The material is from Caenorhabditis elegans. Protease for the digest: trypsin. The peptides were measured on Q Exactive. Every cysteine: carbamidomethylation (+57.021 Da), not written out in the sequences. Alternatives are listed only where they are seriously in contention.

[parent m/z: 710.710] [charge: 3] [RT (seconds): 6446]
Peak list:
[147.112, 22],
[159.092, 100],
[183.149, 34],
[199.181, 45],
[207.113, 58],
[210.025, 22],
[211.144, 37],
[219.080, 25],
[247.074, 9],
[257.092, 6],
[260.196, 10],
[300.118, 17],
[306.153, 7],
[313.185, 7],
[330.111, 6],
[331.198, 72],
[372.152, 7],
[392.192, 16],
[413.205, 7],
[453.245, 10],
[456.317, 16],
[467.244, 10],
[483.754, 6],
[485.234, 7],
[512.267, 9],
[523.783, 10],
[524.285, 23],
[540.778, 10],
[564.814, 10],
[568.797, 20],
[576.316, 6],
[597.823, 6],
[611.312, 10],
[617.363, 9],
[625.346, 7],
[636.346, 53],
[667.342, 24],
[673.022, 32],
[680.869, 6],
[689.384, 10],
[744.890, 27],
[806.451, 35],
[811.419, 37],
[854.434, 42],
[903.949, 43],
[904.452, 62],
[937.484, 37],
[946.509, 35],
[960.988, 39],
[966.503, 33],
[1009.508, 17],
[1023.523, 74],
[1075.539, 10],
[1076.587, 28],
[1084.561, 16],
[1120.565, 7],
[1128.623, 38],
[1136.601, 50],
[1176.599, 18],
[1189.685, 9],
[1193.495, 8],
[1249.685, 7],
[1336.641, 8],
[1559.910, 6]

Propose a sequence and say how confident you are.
{"LPLGQATIDHFMGLPAHPSK": 0.99}

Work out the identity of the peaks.
y3 331.198
y17²⁺ 13C 904.452
y6 636.346
y17²⁺ 903.949
y15²⁺ 811.419
b2 211.144
y9 937.484
y8 806.451
a2 183.149
y1 147.112
b11-NH3 1176.599
y10 1084.561
b10²⁺ 523.783
y11²⁺ 611.312
y12 1336.641
y3-H2O 313.185
internal-PAH 306.153

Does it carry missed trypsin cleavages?
No.

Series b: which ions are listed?
b2 and b10.